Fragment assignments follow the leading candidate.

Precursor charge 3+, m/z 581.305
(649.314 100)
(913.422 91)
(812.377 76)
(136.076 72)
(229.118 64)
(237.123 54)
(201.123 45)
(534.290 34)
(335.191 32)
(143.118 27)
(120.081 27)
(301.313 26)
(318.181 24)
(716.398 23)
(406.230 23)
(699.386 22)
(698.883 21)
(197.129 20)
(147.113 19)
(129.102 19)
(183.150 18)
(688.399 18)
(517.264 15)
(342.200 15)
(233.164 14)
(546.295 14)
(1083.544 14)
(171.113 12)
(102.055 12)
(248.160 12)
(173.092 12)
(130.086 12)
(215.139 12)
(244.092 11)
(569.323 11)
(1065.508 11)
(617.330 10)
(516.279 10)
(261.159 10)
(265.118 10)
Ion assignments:
| m/z | ion |
|---|---|
| 147.113 | y1 +K |
| 248.160 | y2 +T |
| 335.191 | y3 +S |
| 406.230 | y4 +A |
| 534.290 | y5 +Q |
| 649.314 | y6 +D |
| 812.377 | y7 +Y |
| 913.422 | y8 +T |
| 229.118 | b2 +VE |
| 342.200 | b3 +L |
| 546.295 | b5 +FG |
| 716.398 | b7 +LG |
| 129.102 | y1-H2O |
| 130.086 | y1-NH3 |
| 516.279 | y5-H2O |
| 517.264 | y5-NH3 |
| 201.123 | a2 |
| 688.399 | a7 |
| 143.118 | GL-CO internal |
| 171.113 | GL internal |
| 197.129 | IT-H2O internal |
| 215.139 | IT internal |
| 233.164 | LF-CO internal |
| 237.123 | TY-CO internal |
| 244.092 | DQ internal |
| 261.159 | LF internal |
| 265.118 | TY internal |
| 318.181 | LFG internal |
| 102.055 | imm. E |
| 120.081 | imm. F |
| 136.076 | imm. Y |
Candidate peptides:
1) VELFGLGITYDQASTK | firm, 99%
Modifications: none
Chemical formula: C79H124N18O26
Bonds covered: 12 of 15
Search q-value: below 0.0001
Measured neutral mass: 1740.893 Da

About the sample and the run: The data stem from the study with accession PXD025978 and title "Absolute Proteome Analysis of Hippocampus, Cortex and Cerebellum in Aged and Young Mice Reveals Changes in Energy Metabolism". Origin (species): Mus musculus. Cleavage enzyme: trypsin. Mass spectrometer Q Exactive HF, fragmentation HCD.